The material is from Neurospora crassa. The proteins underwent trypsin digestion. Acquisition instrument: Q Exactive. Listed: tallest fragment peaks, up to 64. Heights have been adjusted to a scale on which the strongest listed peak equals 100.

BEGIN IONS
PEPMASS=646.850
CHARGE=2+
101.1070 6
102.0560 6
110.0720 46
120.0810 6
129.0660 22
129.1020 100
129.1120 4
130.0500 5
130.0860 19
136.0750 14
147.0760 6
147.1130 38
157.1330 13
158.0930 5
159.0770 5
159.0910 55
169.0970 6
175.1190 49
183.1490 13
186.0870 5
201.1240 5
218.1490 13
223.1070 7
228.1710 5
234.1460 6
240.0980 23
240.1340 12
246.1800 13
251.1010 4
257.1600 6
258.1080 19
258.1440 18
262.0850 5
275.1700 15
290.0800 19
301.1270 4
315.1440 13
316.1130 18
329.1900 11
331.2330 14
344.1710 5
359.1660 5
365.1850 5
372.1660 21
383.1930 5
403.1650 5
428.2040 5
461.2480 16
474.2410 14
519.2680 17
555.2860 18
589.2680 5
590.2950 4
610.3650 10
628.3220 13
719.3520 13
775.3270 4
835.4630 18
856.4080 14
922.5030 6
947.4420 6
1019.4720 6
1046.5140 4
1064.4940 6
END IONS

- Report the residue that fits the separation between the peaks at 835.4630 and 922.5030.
  The distance between the peaks is 87.0400, which fits the residue mass of serine (S), 87.0320.

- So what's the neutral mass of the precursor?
  1291.685 Da, from (m/z − 1.00728) × 2.

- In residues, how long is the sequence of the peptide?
  It has 11 residues.

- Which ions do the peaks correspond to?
  * 147.11 = y1 +K
* 246.18 = y2 +V
* 610.37 = y5 +HVQ
* 835.46 = y7 +PQ
* 922.50 = y8 +S
* 258.11 = b2 +EQ
* 555.29 = b5 +LSP
* 129.10 = y1-H2O
* 130.09 = y1-NH3
* 228.17 = y2-H2O
* 240.10 = b2-H2O
* 102.06 = a1
* 101.11 = imm K
* 110.07 = imm H

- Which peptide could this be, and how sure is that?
  1. EQLSPQHVQVK, probability 99%

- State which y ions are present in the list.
  y1, y2, y5, y7 and y8.

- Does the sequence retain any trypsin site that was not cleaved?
  None.

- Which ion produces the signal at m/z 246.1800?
  You are looking at y2 at m/z 246.1800, which corresponds to the last 2 residues (VK), charge 1+.

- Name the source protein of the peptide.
  Mitochondrial protein Fmp25 (NCU02267, V5IMN7), residues 101 to 111.